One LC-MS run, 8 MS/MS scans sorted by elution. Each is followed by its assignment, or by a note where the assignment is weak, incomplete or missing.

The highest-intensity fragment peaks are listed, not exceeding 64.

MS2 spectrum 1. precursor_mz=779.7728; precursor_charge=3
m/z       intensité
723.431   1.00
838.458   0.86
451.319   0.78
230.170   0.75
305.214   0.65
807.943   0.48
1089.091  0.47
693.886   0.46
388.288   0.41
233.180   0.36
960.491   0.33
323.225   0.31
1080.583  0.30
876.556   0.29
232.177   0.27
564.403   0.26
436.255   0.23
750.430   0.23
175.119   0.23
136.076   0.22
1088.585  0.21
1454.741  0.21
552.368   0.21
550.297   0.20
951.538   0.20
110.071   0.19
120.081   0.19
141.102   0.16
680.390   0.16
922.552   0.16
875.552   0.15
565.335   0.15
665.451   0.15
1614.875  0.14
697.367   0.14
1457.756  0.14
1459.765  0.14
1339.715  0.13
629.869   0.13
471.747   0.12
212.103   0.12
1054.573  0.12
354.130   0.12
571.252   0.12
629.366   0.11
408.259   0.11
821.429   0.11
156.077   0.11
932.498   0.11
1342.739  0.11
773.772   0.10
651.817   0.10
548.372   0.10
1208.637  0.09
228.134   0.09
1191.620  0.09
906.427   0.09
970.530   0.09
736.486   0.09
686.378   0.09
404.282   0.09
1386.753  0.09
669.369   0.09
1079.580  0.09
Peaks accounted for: y1 at 451.319, y2 at 552.368, y4 at 723.431, y5 at 838.458, y6 at 951.538, y7 at 1080.583, y8 at 1208.637, b1 at 436.255, b2 at 550.297, b3 at 697.367, b4^2+ at 565.335, b5^2+ at 629.366, b6^2+ at 693.886, b7^2+ at 750.430, b8 at 1614.875, b8^2+ at 807.943, y5-17 at 821.429, y8-17 at 1191.620, a1 at 408.259, a3 at 669.369, parent-18^3+ at 773.772, F immonium at 120.081, tag ion at 305.214, b5^2+ iso1 at 629.869
Sequence: [TMTpro]-MNFK[TMTpro]QELN[Deamidated]GNTK[TMTpro]
Match confidence: almost certain
Runners-up: none
Source protein: Apolipoprotein B-100 (APOB, P04114)
Protein positions: 3438-3449

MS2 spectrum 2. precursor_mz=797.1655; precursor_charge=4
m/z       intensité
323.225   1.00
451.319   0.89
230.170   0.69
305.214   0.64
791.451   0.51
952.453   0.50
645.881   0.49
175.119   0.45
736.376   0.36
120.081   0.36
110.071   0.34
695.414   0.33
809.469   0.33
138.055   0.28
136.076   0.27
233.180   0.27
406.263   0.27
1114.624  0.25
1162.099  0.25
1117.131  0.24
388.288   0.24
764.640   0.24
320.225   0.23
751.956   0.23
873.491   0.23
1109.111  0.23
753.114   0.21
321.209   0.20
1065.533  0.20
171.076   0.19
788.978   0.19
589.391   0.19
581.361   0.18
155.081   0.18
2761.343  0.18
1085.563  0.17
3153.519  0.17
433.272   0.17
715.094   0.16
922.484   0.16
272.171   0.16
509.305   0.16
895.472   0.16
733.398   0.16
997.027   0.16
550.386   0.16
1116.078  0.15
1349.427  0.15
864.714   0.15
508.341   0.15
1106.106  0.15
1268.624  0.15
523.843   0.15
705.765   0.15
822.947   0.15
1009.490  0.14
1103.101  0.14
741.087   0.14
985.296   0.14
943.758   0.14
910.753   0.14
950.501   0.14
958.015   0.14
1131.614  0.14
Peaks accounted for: y1 at 451.319, y3^2+ at 523.843, y4^2+ at 581.361, y5^2+ at 645.881, y6^2+ at 695.414, y7^2+ at 751.956, y8^2+ at 809.469, y9^2+ at 873.491, b1 at 406.263, b4 at 736.376, b6 at 952.453, b7 at 1065.533, Y immonium at 136.076, tag ion at 305.214
Sequence: [TMTpro]-TSQN[Deamidated]SELNNM[Oxidation]QDLVEDYK[TMTpro]K[TMTpro]
Match confidence: more likely than not
Runners-up: [TMTpro]-TSQ[Deamidated]NSELNNM[Oxidation]QDLVEDYK[TMTpro]K[TMTpro] - less likely
The peaks do not settle the modification site.
Source protein: Keratin, type II cytoskeletal 2 epidermal (KRT2, P35908)
Protein positions: 248-266

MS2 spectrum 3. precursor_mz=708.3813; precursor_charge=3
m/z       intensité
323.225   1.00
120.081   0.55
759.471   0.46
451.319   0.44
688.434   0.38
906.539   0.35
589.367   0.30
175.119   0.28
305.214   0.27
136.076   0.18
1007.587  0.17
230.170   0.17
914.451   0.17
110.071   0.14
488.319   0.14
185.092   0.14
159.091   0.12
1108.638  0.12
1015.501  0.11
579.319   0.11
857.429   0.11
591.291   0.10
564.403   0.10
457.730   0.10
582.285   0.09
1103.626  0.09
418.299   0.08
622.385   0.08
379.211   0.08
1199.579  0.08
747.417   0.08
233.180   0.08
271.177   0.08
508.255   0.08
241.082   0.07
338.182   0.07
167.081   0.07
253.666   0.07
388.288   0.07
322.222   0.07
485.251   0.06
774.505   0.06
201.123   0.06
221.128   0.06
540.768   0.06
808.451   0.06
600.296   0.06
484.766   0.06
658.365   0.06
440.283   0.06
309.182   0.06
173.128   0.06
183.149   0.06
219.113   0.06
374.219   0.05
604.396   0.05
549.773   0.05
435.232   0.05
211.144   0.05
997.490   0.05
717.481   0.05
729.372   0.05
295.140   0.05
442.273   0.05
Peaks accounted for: y1 at 175.119, y4 at 488.319, y5 at 589.367, y6 at 688.434, y7 at 759.471, y8 at 906.539, y9 at 1007.587, y10 at 1108.638, b4 at 729.372, b5 at 857.429, b6 at 914.451, b7 at 1015.501, y2-17 at 271.177, b7-18 at 997.490, b9-18 at 1199.579, F immonium at 120.081, tag ion at 305.214
Sequence: [TMTpro]-Q[Ammonia-loss]EPSQGTTTFAVTSILR
Match confidence: about even
Runners-up: [TMTpro]-QEPSQ[Ammonia-loss]GTTTFAVTSILR - less likely
The peaks do not settle the modification site.

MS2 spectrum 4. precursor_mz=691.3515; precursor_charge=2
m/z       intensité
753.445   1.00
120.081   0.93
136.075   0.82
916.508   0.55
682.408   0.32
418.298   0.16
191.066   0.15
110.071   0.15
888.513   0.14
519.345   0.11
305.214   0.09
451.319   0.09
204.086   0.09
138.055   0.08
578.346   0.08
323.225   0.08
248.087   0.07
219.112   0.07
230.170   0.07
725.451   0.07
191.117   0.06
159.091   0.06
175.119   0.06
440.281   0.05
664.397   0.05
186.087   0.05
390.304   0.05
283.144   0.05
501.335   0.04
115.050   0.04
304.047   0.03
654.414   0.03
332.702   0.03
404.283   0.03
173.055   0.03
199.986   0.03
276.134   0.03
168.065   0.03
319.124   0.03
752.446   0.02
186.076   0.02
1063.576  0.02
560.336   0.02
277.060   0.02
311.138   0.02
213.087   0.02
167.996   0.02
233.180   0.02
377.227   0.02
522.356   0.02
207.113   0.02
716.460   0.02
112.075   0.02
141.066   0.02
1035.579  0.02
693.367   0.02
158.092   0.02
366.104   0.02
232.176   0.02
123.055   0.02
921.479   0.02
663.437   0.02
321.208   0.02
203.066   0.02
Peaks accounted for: y2 at 191.066, y3 at 248.087, y4 at 319.124, b1 at 418.298, b2 at 519.345, b3 at 682.408, b4 at 753.445, b5 at 916.508, b6 at 1063.576, y2-18 at 173.055, b2-18 at 501.335, b3-18 at 664.397, a1 at 390.304, a3 at 654.414, a4 at 725.451, a5 at 888.513, a6 at 1035.579, int GG at 115.050, int AGG at 186.087, int FA-28 at 191.117, int FA at 219.112, int FAG at 276.134, int YF-28 at 283.144, int YF at 311.138, F immonium at 120.081, Y immonium at 136.075, tag ion at 305.214
Sequence: [TMTpro]-LTYAYFAGGD
Match confidence: almost certain
Runners-up: none
Source protein: Fibrinogen gamma chain (FGG, P02679)
Protein positions: 302-311
Specificity: one end was not made by the enzyme

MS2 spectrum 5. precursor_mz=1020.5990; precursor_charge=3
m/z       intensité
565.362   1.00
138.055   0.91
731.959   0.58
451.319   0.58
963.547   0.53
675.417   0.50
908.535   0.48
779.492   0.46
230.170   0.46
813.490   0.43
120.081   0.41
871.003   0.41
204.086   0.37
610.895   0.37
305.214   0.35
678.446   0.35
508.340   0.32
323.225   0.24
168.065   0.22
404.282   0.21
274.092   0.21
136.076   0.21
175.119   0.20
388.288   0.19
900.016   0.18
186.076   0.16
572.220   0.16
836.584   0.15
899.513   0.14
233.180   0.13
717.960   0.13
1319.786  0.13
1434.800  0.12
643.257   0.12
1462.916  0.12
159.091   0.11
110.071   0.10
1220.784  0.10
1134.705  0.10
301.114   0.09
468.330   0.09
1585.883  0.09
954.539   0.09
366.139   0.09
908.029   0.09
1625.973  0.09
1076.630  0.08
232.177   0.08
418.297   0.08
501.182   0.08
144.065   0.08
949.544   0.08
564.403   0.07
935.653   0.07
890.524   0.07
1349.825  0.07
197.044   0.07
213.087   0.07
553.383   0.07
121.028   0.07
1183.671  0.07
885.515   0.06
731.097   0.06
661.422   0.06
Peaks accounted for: y1 at 451.319, y2 at 508.340, y3 at 565.362, y4 at 678.446, y5 at 779.492, y6 at 908.535, y8 at 1134.705, y10 at 1319.786, y11 at 1434.800, b1 at 404.282, b2 at 836.584, b3 at 935.653, b3^2+ at 468.330, b5^2+ at 553.383, b6 at 1220.784, b6^2+ at 610.895, b7 at 1349.825, b7^2+ at 675.417, b8 at 1462.916, b8^2+ at 731.959, b9 at 1625.973, b9^2+ at 813.490, b10^2+ at 871.003, b11^2+ at 899.513, b12^2+ at 963.547, b14^2+ at 1076.630, y4-17 at 661.422, y6-18 at 890.524, b12-18^2+ at 954.539, int N[Deamidated]GQ at 301.114, Y immonium at 136.076, tag ion at 305.214, b11^2+ iso1 at 900.016
Sequence: [TMTpro]-VK[TMTpro]VGLN[Deamidated]ELYN[Deamidated]GQILETIGGK[TMTpro]
Match confidence: almost certain
Runners-up: none
Source protein: Periostin (POSTN, Q15063)
Protein positions: 436-455

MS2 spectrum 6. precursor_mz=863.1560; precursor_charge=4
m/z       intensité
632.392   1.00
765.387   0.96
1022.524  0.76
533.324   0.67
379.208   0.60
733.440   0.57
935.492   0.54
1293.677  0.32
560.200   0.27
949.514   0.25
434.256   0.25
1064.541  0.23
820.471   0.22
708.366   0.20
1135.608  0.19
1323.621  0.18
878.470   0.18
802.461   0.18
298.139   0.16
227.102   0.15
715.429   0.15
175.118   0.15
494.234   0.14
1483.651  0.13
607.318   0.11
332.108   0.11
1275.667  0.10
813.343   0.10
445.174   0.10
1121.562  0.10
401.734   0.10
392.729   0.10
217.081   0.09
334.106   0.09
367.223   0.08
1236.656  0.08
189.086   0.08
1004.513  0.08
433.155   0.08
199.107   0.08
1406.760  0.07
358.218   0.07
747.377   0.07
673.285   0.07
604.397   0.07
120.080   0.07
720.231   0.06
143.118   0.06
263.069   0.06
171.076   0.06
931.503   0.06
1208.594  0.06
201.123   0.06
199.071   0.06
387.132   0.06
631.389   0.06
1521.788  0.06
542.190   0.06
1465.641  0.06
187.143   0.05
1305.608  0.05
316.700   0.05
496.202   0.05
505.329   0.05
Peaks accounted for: y1 at 175.118, y3 at 379.208, y4 at 494.234, y5 at 607.318, y6 at 708.366, y7 at 765.387, y8 at 878.470, y9 at 935.492, y10 at 1022.524, y11 at 1135.608, y12 at 1236.656, y13 at 1293.677, y14 at 1406.760, y15 at 1521.788, b1 at 434.256, b2 at 533.324, b3 at 632.392, b4 at 733.440, b5 at 820.471, b6 at 949.514, b7 at 1064.541, b8 at 1121.562, b9 at 1208.594, b10 at 1323.621, b11 at 1483.651, y7-18 at 747.377, y10-18 at 1004.513, y13-18 at 1275.667, b4-18 at 715.429, b5-18 at 802.461, b6-18 at 931.503, b10-18 at 1305.608, b11-18 at 1465.641, a2 at 505.329, a3 at 604.397, int TS-18 at 171.076, int TS at 189.086, int SE-18 at 199.071, int PE-28 at 199.107, int VT at 201.123, int SE at 217.081, int PE at 227.102, int M[Oxidation]D at 263.069, int PEA at 298.139, int SED at 332.108, int AM[Oxidation]D at 334.106, int C[Carbamidomethyl]PE at 387.132, int TSED at 433.155, int PEAM[Oxidation] at 445.174, int PEAM[Oxidation]D at 560.200, int PEAM[Oxidation]DL at 673.285, F immonium at 120.080
Sequence: [TMTpro]-EVVTSEDGSDC[Carbamidomethyl]PEAM[Oxidation]DLGTLSGIGTLDGFR via the M+1 peak
Match confidence: more likely than not
Runners-up: [TMTpro]-EVVTSEDGSDC[Carbamidomethyl]P[Oxidation]EAMDLGTLSGIGTLDGFR via the M+1 peak - less likely
The peaks do not settle the modification site.
Source protein: Fibrinogen alpha chain (FGA, P02671)
Protein positions: 481-510

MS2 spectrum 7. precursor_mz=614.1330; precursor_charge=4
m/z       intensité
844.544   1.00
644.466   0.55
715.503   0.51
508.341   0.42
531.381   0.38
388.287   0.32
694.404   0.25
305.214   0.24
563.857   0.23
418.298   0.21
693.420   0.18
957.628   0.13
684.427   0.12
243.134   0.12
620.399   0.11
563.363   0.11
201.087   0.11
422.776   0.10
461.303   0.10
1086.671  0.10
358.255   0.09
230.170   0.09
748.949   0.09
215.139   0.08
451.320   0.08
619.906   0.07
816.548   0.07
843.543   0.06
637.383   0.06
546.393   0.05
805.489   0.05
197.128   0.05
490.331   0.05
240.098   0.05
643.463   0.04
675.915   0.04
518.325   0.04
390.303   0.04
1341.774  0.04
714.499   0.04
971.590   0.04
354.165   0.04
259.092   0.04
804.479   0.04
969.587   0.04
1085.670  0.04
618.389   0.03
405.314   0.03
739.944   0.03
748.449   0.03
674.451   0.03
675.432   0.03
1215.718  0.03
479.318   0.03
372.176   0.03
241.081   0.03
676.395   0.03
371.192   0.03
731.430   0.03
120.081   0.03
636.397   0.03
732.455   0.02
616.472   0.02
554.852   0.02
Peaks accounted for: y1 at 451.320, y2 at 508.341, y3 at 636.397, y4 at 693.420, y5^2+ at 563.363, y6^2+ at 619.906, y7^2+ at 684.427, y8^2+ at 748.949, y9^2+ at 805.489, b1 at 418.298, b2 at 531.381, b3 at 644.466, b4 at 715.503, b5 at 844.544, b6 at 957.628, b7 at 1086.671, b8 at 1215.718, y2-18 at 490.331, y3-18 at 618.389, y4-17 at 676.395, y5-17^2+ at 554.852, y7-17^2+ at 675.915, y8-18^2+ at 739.944, a1 at 390.303, a3 at 616.472, a5 at 816.548, int AE at 201.087, int EL-28 at 215.139, int EQ[Deamidated]-18 at 241.081, int EL at 243.134, int EQ[Deamidated] at 259.092, int ELE-18 at 354.165, int ELE at 372.176, int LK[TMTpro] at 546.393, int Q[Deamidated]LK[TMTpro] at 675.432, int Q[Deamidated]LK[TMTpro]G at 732.455, int EQ[Deamidated]LK[TMTpro] at 804.479, tag ion at 305.214
Sequence: [TMTpro]-ILLAELEQ[Deamidated]LK[TMTpro]GQGK[TMTpro]
Match confidence: highly likely
Runners-up: [TMTpro]-ILLAELEQLK[TMTpro]GQ[Deamidated]GK[TMTpro] - less likely
The peaks do not settle the modification site.
Source protein: Vimentin (VIM, P08670)
Protein positions: 130-143

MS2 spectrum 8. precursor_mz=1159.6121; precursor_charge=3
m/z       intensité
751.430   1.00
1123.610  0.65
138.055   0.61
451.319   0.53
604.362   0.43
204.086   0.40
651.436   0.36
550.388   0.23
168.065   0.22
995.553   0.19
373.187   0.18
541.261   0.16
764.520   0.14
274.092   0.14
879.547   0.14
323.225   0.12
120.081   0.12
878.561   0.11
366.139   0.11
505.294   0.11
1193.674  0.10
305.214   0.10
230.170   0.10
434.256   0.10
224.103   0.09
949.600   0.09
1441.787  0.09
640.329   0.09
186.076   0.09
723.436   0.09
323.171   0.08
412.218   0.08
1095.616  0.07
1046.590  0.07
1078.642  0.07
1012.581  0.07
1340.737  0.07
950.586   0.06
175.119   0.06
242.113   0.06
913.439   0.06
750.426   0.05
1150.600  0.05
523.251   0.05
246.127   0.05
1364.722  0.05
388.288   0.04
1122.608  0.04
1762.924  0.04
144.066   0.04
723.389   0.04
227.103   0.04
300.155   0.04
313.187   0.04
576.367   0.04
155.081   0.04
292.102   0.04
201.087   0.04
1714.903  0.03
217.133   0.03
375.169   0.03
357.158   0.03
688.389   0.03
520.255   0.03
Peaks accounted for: y1 at 451.319, y2 at 550.388, y3 at 651.436, y4 at 764.520, y5 at 879.547, y6 at 950.586, y7 at 1078.642, y8 at 1193.674, y9 at 1340.737, y10 at 1441.787, y12 at 1714.903, b1 at 434.256, b2 at 505.294, b3 at 604.362, b4 at 751.430, b6 at 995.553, b7 at 1123.610, b10 at 1364.722, b14 at 1762.924, a3 at 576.367, a4 at 723.436, a7 at 1095.616, int PG at 155.081, int AE at 201.087, int PGS-18 at 224.103, int PGS at 242.113, int VAE at 300.155, int C[Carbamidomethyl]IT-18 at 357.158, int PFQ at 373.187, int C[Carbamidomethyl]IT at 375.169, int PGSVA at 412.218, int FPFQ at 520.255, int PGSVAE at 541.261, F immonium at 120.081, tag ion at 305.214
Sequence: [TMTpro]-EAVFPFQPGSVAEVC[Carbamidomethyl]ITFDQAN[Deamidated]LTVK[TMTpro]
Match confidence: more likely than not
Runners-up: [TMTpro]-EAVFPFQPGSVAEVC[Carbamidomethyl]ITFDQ[Deamidated]ANLTVK[TMTpro] - less likely
The peaks do not settle the modification site.
Source protein: Galectin-1 (LGALS1, P09382)
Protein positions: 75-100

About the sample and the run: The specimen is from Homo sapiens. The protease here was trypsin. MS instrument: Orbitrap Exploris 480 | fragmentation: HCD.